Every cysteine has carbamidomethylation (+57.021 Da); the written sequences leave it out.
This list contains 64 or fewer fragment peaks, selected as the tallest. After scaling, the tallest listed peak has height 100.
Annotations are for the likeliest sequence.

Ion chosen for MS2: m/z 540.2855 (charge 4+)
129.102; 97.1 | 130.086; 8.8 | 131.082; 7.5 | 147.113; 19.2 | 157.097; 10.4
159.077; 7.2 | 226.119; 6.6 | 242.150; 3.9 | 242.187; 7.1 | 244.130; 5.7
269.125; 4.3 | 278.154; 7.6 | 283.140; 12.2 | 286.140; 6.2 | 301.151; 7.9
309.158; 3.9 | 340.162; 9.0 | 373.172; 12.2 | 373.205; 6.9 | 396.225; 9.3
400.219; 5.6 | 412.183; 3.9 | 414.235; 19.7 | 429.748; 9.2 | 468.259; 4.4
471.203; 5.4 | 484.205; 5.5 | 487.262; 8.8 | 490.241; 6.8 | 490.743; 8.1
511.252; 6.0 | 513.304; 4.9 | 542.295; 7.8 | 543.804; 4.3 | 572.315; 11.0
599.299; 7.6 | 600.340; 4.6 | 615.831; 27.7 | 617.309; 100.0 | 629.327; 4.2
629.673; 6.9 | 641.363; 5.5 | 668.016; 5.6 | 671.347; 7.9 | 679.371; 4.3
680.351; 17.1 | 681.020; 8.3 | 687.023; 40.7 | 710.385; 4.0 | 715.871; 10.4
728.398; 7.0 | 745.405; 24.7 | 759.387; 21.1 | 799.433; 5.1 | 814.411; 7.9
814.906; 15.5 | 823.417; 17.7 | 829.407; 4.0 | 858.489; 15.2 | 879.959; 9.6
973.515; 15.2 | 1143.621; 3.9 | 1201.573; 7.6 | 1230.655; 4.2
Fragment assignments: 147.113 y(1)+ | 278.154 y(2)+ | 617.309 y(6)+ | 309.158 y(6)++ | 745.405 y(7)+ | 373.205 y(7)++ | 858.489 y(8)+ | 429.748 y(8)++ | 973.515 y(9)+ | 487.262 y(9)++ | 543.804 y(10)++ | 1143.621 y(11)+ | 572.315 y(11)++ | 1230.655 y(12)+ | 615.831 y(12)++ | 680.351 y(13)++ | 715.871 y(14)++ | 759.387 y(15)++ | 823.417 y(16)++ | 879.959 y(17)++ | 629.673 y(18)+++ | 668.016 y(19)+++ | 687.023 y(20)+++ | 157.097 b(2)+ | 400.219 b(4)+ | 513.304 b(5)+ | 641.363 b(6)+ | 728.398 b(7)+ | 799.433 b(8)+ | 671.347 b(20)+++ | 130.086 y(1)-NH3+ | 814.411 y(16)-H2O++ | 814.906 y(16)-NH3++ | 710.385 b(7)-H2O+ | 129.102 a(2)+ | 244.130 a(3)+ | 131.082 int(SA-CO) | 159.077 int(SA) | 242.150 int(IQ) | 242.187 int(KI) | 269.125 int(PGN) | 286.140 int(GLD) | 301.151 int(GDK) | 340.162 int(PGNA) | 373.172 int(SGLD) | 414.235 int(GDKI) | 471.203 int(PGNAM)
Putative peptide: VGDKIQSAESGLDIKPGNAMK, probability 99%
Elemental formula: C91H156N26O32S; Precursor error: +1.4 ppm; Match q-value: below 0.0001; Protein's organism: Sulfurospirillum multivorans; Residues whose order the peaks leave open: P16-A19

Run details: Species in the dataset: Sulfurospirillum multivorans and Sulfurospirillum cavolei NBRC 109482. Cells lysed by bead mill; crude extract run briefly into SDS gel, band excised, reduced, alkylated, trypsin digested, ZipTip desalted; nano-LC C18 90 min gradient, Orbitrap Fusion DDA with HCD. Recorded for this sample: material: cells; extract: crude extract, short SDS gel cleanup. Proteolysis: trypsin. Spectra from Orbitrap Fusion, fragmentation method HCD.